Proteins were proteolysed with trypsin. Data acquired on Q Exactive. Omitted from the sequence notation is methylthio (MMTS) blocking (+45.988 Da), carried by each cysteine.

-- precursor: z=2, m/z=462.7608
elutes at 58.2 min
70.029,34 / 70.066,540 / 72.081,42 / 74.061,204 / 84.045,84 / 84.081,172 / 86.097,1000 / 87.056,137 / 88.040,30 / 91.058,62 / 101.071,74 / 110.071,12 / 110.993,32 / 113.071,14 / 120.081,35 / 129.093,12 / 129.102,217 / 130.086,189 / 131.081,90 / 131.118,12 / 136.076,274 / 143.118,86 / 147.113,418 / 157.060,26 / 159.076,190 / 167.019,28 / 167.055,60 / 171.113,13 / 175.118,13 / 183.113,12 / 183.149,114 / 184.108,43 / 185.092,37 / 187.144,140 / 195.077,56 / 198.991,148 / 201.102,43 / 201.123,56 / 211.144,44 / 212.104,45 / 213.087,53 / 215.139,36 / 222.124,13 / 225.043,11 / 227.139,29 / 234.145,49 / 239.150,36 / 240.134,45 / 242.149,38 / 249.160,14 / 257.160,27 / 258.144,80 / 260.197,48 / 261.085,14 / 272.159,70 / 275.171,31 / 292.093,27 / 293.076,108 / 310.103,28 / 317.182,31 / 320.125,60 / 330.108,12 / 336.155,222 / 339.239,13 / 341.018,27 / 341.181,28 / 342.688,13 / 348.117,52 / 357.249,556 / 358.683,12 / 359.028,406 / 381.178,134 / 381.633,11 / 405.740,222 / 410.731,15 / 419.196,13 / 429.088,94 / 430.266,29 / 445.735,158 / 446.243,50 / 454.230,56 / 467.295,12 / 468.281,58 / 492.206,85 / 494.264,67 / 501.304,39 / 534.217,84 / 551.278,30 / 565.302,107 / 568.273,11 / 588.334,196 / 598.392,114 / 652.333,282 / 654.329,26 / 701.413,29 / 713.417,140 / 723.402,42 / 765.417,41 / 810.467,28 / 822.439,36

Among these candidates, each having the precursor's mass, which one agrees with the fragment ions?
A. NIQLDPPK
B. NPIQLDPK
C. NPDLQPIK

The peptide is NPDLQPIK (C). Matched ions (b and y): 3 for A, 5 for B and 9 for C.

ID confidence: firm
Explained peaks: 70.066 -> Imm-P, 84.045 -> Imm-Q-NH3, 84.081 -> Imm-K-NH3, 86.097 -> Imm-L/I, 87.056 -> a1, 88.040 -> Imm-D, 101.071 -> Imm-Q, 129.102 -> y1-H2O, 130.086 -> y1-NH3, 147.113 -> y1, 184.108 -> a2, 195.077 -> b2-NH3, 212.104 -> b2, 260.197 -> y2, 310.103 -> b3-NH3, 339.239 -> y3-H2O, 357.249 -> y3, 405.740 -> y7++, 454.230 -> int. PDLQ, 467.295 -> y4-H2O, 468.281 -> y4-NH3, 551.278 -> int. PDLQP, 568.273 -> b5, 598.392 -> y5, 713.417 -> y6, 810.467 -> y7